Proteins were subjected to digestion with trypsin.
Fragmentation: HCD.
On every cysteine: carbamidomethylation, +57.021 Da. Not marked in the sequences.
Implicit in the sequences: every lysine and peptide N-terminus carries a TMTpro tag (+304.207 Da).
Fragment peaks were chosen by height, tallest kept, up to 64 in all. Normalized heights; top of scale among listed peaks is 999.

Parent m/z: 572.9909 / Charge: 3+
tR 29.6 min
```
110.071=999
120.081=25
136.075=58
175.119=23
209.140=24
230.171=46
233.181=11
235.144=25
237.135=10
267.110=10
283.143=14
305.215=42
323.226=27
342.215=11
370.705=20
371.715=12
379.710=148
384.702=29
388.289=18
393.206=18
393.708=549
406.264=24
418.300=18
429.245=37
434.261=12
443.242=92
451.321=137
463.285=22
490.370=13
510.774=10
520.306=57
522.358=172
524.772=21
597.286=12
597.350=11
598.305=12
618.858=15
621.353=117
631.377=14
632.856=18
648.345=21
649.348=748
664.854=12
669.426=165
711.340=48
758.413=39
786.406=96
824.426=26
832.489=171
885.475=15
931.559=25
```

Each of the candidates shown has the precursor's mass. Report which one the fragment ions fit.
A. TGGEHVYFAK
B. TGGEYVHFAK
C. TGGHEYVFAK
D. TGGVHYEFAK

A, namely TGGEHVYFAK. Matches (b and y ions) = 15 for A, 9 for B, 11 for C and 8 for D.

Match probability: 0.99
Labelled peaks:
451.321,y1
522.358,y2
669.426,y3
832.489,y4
931.559,y5
406.264,b1
463.285,b2
520.306,b3
649.348,b4
786.406,b5
393.708,b5++
885.475,b6
443.242,b6++
524.772,b7++
598.305,b8++
384.702,b5-H2O++
621.353,a4
758.413,a5
209.140,int HV-CO
237.135,int HV
267.110,int EH
110.071,immonium H
120.081,immonium F
136.075,immonium Y
305.215,cleaved tag